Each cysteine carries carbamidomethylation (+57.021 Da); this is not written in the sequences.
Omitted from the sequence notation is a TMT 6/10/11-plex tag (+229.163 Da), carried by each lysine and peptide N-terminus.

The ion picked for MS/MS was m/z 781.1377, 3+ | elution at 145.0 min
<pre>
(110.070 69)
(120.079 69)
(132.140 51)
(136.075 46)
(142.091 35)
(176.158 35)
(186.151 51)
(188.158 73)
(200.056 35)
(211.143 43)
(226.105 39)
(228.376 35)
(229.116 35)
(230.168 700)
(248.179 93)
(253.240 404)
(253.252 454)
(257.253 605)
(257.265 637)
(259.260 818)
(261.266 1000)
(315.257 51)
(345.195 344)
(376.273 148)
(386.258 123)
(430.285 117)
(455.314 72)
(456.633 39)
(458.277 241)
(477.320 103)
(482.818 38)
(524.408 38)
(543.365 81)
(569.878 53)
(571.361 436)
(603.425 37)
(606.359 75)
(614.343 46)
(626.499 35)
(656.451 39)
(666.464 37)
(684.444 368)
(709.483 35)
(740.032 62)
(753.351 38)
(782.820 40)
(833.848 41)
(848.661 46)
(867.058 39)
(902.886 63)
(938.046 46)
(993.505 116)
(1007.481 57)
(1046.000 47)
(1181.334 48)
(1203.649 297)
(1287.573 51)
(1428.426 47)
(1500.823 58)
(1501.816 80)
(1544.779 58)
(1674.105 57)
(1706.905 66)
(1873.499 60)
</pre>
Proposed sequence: DILLPKPLCNLETK (very strong)
Modifications: only the fixed ones
Chemical formula: C98[13C]12H188N21[15N]3O28S
Calculated mass: 2340.4059 Da
Precursor error: -6.3 ppm
Bonds covered: 9 of 13
Residues whose order the peaks leave open: P5-K6, P7-L8, C9-L11
Fragment matches: 230.168: whole tag | 571.361: b3 | 684.444: b4 | 345.195: b1 | 1203.649: y8 | 458.277: b2 | 376.273: y1 | 430.285: a2 | 993.505: y6 | 477.320: y2 | 543.365: a3 | 606.359: y3 | 569.878: b6 2+ | 656.451: a4

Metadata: Biological source: Mytilus galloprovincialis. Sample conditions: material: oocytes; multiplexed conditions: seawater control, DMSO 1.5 M, ethylene glycol 1.5 M, each cryoprotectant with flash freezing or monitored slow freezing; fraction: 7. Digestion was done with trypsin. Analysis was carried out on LTQ Orbitrap Elite.